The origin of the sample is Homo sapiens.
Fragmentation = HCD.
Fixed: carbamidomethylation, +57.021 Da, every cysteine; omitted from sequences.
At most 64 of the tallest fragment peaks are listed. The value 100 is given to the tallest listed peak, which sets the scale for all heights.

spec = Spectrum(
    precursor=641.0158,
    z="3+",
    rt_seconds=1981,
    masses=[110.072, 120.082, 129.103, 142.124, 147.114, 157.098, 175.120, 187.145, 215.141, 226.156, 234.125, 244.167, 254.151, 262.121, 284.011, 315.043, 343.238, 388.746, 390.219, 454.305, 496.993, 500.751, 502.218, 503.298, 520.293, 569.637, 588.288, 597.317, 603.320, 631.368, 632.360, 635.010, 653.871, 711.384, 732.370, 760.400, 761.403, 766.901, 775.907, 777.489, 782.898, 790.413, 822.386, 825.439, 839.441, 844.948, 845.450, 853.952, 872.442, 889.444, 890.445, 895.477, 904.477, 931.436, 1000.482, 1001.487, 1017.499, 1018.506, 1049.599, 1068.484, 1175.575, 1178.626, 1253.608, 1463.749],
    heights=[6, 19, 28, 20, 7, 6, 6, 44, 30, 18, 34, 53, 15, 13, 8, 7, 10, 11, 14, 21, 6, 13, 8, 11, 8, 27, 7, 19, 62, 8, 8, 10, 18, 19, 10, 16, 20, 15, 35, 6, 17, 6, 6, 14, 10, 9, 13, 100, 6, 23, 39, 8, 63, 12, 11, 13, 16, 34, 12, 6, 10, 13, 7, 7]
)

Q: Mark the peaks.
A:
147.114: y1 +K
244.167: y2 +P
454.305: y4 +PL
388.746: y7(2+) +HGK
1049.599: y9 +SW
653.871: y11(2+) +KE
711.384: y12(2+) +D
775.907: y13(2+) +E
825.439: y14(2+) +V
853.952: y15(2+) +G
569.637: y15(3+)
904.477: y16(2+) +T
603.320: y16(3+)
215.141: b2 +IT
872.442: b8
782.898: b14(2+)
839.441: b15(2+) +L
129.103: y1-H2O
226.156: y2-H2O
766.901: y13-H2O(2+)
844.948: y15-H2O(2+)
895.477: y16-H2O(2+)
254.151: b3-H2O
187.145: a2
635.010: precursor-H2O(3+)
157.098: int GV
502.218: int EDKE
110.072: imm H
845.450: y15-H2O(2+) isotope

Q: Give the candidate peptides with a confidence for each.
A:
1) ITGVEDKESWHGKPLPK | very high